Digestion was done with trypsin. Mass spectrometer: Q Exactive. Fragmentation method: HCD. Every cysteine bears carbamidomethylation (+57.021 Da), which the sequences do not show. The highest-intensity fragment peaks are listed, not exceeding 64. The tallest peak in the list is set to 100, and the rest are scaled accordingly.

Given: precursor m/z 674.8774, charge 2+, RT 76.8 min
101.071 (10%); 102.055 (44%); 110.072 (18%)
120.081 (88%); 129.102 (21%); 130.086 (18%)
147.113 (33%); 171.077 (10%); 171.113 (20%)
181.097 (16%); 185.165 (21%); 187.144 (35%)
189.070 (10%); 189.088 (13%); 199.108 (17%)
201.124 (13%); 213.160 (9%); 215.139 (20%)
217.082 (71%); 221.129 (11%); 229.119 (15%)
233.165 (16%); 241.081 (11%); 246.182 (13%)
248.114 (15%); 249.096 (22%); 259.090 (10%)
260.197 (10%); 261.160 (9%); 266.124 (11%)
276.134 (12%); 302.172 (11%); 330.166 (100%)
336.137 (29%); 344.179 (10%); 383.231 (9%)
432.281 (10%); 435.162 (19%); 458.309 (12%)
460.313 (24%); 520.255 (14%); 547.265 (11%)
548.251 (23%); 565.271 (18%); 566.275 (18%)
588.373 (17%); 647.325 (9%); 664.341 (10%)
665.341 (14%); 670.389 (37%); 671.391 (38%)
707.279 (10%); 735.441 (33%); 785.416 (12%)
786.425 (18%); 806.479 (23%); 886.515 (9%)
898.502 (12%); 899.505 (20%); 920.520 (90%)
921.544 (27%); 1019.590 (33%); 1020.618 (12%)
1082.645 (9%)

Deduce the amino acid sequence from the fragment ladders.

Precursor neutral mass is 1347.740 Da (m/z 674.8774, charge state 2+).

y-ion ladder, read starting at the C-terminus, from H2O plus a proton (19.018):
y1 147.113: +128.095 = K
y2 260.197: +113.084 = L/I
y4 460.313: +200.116 = a gap consistent with L/I + S, or T + V
y5 588.373: +128.060 = Q
y6 735.441: +147.068 = F
y7 806.479: +71.038 = A
y8 920.520: +114.041 = N
y9 1019.590: +99.070 = V
What remains between the final y ion and the whole peptide (MH+)? 329.16 = an unread stretch

b series, reading in from the N-terminus, initial value a proton (1.007):
b2 217.082: +216.075 = a gap consistent with D + T, or E + S
b3 330.166: +113.084 = L/I

That gives <gap 216.075>LVNAFQ<gap 200.116>LK; these steps do not settle the rest. Read L as L or I.

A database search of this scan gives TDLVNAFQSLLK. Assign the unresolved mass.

The gap of 216.075 is TD, calculated 216.075.
The gap of 200.116 is SL, calculated 200.116.
Calculated mass 1347.740 Da; observed 1347.740 Da.

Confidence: 0.99
Assignments: {"330.17": "b3", "920.52": "y8", "120.08": "immonium F", "217.08": "b2", "1019.59": "y9", "735.44": "y6", "147.11": "y1", "460.31": "y4", "806.48": "y7", "129.10": "y1-18", "185.17": "LV-28 internal", "130.09": "y1-17", "588.37": "y5", "229.12": "DL internal", "189.09": "a2", "201.12": "SL internal", "276.13": "FQ internal", "302.17": "a3", "260.20": "y2", "101.07": "immonium Q", "213.16": "LV internal"}